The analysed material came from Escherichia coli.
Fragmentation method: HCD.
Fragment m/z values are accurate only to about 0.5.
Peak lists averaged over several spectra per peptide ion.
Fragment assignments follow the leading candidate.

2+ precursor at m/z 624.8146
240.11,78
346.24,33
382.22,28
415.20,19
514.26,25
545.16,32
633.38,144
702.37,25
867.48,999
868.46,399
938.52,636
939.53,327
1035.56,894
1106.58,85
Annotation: 382.22 -> b5 | 633.38 -> y5 | 702.37 -> y6-18 | 867.48 -> y7 | 868.46 -> y7 iso1 | 938.52 -> y8 | 939.53 -> y8 iso1 | 1035.56 -> y9 | 1106.58 -> y10
Rank 1: AAAPAFSEESIR
Confidence: fairly high
PTMs: none
Chemical formula: C54H85N15O19
Source protein: Acetolactate synthase isozyme 1 large subunit (ilvB, P08142)
Residues: 191-202
Organism: Escherichia coli